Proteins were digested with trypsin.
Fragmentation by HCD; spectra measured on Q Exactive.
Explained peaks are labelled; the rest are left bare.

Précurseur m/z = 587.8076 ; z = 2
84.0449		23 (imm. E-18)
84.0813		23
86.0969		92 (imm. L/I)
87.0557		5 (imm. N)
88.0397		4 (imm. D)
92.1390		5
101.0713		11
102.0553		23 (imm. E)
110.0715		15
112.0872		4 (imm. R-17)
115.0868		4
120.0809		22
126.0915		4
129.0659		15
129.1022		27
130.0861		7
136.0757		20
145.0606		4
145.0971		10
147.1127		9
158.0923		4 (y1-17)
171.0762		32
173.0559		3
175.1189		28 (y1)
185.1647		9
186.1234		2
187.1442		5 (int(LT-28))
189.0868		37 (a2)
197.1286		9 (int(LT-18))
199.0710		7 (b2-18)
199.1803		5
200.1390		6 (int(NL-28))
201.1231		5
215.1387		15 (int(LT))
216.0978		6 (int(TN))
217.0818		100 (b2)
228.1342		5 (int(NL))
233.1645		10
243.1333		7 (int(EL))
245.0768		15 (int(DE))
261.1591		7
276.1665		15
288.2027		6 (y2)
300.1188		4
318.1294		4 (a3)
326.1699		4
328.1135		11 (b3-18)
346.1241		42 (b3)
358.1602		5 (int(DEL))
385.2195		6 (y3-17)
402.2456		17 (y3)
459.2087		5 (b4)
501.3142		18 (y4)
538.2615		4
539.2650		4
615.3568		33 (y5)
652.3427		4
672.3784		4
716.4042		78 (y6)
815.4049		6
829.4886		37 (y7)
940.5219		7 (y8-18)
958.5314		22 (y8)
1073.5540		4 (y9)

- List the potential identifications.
  TDELTNVNLR
Assignment confidence: confident, 99%

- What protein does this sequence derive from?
  Butyryl-CoA:acetate CoA-transferase (ROSINTL182_07121, C7GB37), residues 58 to 67 (other genes whose proteins hold it: 1).

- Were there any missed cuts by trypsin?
  Zero missed sites.